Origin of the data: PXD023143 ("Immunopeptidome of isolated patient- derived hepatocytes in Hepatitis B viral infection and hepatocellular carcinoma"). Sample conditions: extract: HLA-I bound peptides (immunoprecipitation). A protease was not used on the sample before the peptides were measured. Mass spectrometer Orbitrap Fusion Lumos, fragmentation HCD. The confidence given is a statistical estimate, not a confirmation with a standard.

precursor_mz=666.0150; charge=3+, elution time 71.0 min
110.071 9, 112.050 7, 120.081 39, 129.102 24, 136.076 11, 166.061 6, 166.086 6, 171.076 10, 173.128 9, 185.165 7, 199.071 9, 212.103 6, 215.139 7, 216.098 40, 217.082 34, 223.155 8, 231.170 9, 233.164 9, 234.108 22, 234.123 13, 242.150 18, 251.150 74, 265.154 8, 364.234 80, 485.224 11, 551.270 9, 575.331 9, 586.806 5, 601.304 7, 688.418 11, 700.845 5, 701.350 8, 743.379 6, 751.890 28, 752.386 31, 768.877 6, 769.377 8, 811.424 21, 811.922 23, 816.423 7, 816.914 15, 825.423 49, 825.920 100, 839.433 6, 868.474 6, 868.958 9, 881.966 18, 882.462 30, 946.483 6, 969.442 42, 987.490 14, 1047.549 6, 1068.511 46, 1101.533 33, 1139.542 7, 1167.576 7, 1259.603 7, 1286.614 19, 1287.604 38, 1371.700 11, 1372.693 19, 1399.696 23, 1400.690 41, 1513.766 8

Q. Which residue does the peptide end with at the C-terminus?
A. Serine, written S.

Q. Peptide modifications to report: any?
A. No modifications to list.

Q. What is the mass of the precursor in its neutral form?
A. 1995.023 Da, the result of (m/z minus 1.00728) times 3.

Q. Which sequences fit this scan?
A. {"LHLPNLTEEQRNGFIQS": "99%"}

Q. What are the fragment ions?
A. y2 (234.108), b2 (251.150), b3 (364.234), b5 (575.331), b6 (688.418), b9 (1047.549), b13++ (751.890), b14++ (825.423), b15++ (881.966), y2-H2O (216.098), y2-NH3 (217.082), b13-NH3++ (743.379), b14-H2O++ (816.423), a2 (223.155), imm. H (110.071), imm. F (120.081), b13++ 13C (752.386), b15++ 13C (882.462)

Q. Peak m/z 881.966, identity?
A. Peak m/z 881.966 -> b15++: the first 15 residues (LHLPNLTEEQRNGFI), charge 2+.

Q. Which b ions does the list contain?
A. b2, b3, b5, b6, b9, b13, b14 and b15.

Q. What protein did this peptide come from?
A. Immunoglobulin G-binding protein A (spa, P38507, Staphylococcus aureus), residues 286 to 302.